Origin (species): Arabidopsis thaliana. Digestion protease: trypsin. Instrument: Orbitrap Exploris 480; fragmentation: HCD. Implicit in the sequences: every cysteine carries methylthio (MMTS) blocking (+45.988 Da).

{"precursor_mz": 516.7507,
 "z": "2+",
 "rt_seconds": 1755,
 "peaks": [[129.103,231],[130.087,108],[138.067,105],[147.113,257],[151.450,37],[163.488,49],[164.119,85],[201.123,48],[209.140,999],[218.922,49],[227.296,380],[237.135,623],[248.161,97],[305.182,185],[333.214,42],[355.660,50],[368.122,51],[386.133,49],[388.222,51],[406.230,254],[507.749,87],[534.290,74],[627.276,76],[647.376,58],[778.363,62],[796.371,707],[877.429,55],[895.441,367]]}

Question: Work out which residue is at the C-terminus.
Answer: Lysine, symbol K.

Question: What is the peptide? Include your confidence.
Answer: HVCLQTGTK
Estimated probability: 99%

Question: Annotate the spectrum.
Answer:
- 147.113: y(1)
- 248.161: y(2)
- 305.182: y(3)
- 406.230: y(4)
- 534.290: y(5)
- 647.376: y(6)
- 796.371: y(7)
- 895.441: y(8)
- 237.135: b(2)
- 386.133: b(3)
- 627.276: b(5)
- 129.103: y(1)-H2O
- 130.087: y(1)-NH3
- 388.222: y(4)-H2O
- 778.363: y(7)-H2O
- 877.429: y(8)-H2O
- 368.122: b(3)-H2O
- 355.660: b(6)-H2O++
- 209.140: a(2)
- 507.749: prec-H2O++

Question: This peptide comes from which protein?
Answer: 3-oxo-Delta(4,5)-steroid 5-beta-reductase (VEP1, Q9STX2), residues 139 to 147; it is shared, with other genes numbering 2.

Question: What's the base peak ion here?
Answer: m/z 209.140 is a(2): the first 2 residues (HV), charge 1+, minus CO.

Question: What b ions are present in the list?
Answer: b2, b3 and b5.